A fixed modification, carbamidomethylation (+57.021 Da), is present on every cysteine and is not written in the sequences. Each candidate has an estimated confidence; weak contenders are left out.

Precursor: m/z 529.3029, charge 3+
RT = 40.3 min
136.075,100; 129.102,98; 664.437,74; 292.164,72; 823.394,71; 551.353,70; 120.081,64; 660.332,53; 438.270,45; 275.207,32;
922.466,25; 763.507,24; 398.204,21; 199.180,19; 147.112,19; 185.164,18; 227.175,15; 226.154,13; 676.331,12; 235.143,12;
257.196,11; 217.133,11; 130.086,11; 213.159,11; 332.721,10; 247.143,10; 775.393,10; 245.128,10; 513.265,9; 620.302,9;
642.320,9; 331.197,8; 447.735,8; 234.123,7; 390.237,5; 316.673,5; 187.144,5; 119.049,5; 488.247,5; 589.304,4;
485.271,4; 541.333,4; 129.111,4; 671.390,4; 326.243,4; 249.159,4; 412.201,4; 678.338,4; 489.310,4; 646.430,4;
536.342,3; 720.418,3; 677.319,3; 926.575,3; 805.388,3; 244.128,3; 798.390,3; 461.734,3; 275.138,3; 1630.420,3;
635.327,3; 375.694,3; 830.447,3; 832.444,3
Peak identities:
m/z 147.11: y1 +K
m/z 275.21: y2 +K
m/z 438.27: y3 +Y
m/z 551.35: y4 +L
m/z 664.44: y5 +L
m/z 332.72: y5++
m/z 763.51: y6 +V
m/z 926.58: y7 +Y
m/z 671.39: y11++
m/z 245.13: b2 +FP
m/z 488.25: b4 +KD
m/z 660.33: b6 +TA
m/z 823.39: b7 +Y
m/z 412.20: b7++
m/z 922.47: b8 +V
m/z 461.73: b8++
m/z 129.10: y1-H2O
m/z 130.09: y1-NH3
m/z 257.20: y2-H2O
m/z 642.32: b6-H2O
m/z 805.39: b7-H2O
m/z 217.13: a2
m/z 185.16: internal VL-CO
m/z 199.18: internal LL-CO
m/z 213.16: internal VL
m/z 226.15: internal PK
m/z 227.18: internal LL
m/z 244.13: internal KD
m/z 292.16: internal YK
m/z 326.24: internal VLL
m/z 390.24: internal LLY
m/z 513.27: internal PKDTA
m/z 676.33: internal PKDTAY
m/z 120.08: immonium F
m/z 136.08: immonium Y
Top candidate: FPKDTAYVLLYKK
Reliability: 99%
Close rivals: none found
Elemental formula: C78H120N16O19; Mass error: -3.0 ppm; Intensity explained: 85%; Backbone bonds with an ion: 9 of 12; From protein: Ubiquitin carboxyl-terminal hydrolase 38 (USP38, Q8NB14); Position in protein: 936-948; Protein's organism: Homo sapiens

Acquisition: The sample was taken from Homo sapiens. Proteins were cut into peptides with trypsin. Fragmentation mode: HCD.